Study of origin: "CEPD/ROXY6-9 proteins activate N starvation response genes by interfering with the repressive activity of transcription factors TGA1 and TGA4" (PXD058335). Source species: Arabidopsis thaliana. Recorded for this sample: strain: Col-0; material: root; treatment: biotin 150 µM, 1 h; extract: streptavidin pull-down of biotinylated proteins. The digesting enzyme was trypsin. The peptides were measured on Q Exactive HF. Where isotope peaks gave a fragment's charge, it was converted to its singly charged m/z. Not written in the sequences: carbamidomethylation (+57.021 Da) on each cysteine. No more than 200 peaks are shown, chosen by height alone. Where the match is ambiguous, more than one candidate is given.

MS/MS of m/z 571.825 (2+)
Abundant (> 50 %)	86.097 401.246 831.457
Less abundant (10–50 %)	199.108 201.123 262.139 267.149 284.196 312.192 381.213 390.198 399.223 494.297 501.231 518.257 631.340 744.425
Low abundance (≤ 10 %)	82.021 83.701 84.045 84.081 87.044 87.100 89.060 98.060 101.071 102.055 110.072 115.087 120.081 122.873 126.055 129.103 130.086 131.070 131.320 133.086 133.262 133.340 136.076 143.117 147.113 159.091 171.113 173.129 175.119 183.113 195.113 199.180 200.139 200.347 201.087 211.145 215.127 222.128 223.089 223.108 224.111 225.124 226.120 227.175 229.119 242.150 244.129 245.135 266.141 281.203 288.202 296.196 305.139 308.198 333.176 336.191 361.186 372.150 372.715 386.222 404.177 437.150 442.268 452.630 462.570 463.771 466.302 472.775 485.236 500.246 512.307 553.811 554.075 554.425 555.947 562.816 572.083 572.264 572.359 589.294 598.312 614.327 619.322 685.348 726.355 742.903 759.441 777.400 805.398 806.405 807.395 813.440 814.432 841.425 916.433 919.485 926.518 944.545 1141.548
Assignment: [+27.9949]-GLLSLLQGADK [0.90]
Mods: formylation on the N-terminus
Chemical formula: C50H87N13O17
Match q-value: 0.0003
Observed mass: 1141.635 Da
Residues the ladder does not order: G1-L2
Annotation: Q-NH3 immonium 84.045, K-NH3 immonium 84.081, L/I immonium 86.097, L/I immonium isotope 87.100, Q immonium 101.071, y1-H2O 129.103, y1-NH3 130.086, y1 147.113, a2 171.113, internal-LS-CO 173.129, internal-LS-H2O 183.113, b2 199.108, internal-LL-CO 199.180, internal-LS 201.123, internal-LL 227.175, internal-LQ 242.150, y2-H2O 244.129, y2 262.139, a3 284.196, b3 312.192, y3 333.176, internal-QGAD 372.150, y7 2+ 372.715, b4-H2O 381.213, y4 390.198, b4 399.223, internal-SLLQ 442.268, y9-H2O 2+ 463.771, y9 2+ 472.775, b5-H2O 494.297, y5-H2O 500.246, y5-NH3 501.231, b5 512.307, y5 518.257, parent-H2O 2+ 562.816, y6 631.340, y7 744.425, y8-H2O 813.440, y8-NH3 814.432, y8 831.457, y9-H2O 926.518, y9 944.545